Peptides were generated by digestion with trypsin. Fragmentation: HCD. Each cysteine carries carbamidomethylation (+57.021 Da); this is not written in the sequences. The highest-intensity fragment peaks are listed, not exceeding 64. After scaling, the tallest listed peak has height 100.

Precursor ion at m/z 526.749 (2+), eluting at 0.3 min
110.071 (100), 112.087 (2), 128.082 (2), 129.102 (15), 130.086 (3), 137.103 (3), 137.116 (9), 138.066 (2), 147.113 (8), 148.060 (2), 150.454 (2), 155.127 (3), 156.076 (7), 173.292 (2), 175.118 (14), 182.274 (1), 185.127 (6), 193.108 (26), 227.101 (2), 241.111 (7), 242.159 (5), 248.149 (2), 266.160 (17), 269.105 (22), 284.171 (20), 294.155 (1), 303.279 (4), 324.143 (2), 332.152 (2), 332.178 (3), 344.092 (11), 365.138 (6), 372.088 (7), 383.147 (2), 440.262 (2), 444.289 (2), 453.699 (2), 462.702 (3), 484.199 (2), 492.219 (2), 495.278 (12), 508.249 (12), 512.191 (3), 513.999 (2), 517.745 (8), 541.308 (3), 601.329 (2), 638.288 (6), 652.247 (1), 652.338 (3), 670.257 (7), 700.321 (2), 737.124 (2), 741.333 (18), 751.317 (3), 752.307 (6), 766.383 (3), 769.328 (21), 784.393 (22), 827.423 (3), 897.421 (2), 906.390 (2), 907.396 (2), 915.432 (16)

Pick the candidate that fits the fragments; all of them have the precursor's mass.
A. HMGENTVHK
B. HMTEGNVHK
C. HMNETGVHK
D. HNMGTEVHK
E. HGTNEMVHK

C: HMNETGVHK. Totals of matched b and y ions: 9 for A, 9 for B, 13 for C, 8 for D and 7 for E.

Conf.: 99%
Identified fragments:
imm(H)	110.071
b2	269.105
y7	784.393
b7	769.328
y2	284.171
a7	741.333
y2-H2O	266.160
y8	915.432
y1-H2O	129.102
parent-H2O++	517.745
y1	147.113
b6	670.257
a2	241.111
b7-NH3	752.307
b3-H2O	365.138
y1-NH3	130.086
y5	541.308
b7-H2O	751.317
y7-H2O	766.383
b4	512.191
y6-H2O	652.338
y8-H2O	897.421
b8++	453.699
b8 M+1	907.396
y4	440.262
a4	484.199
b3	383.147
b8	906.390
internal GVH	294.155
b6-H2O	652.247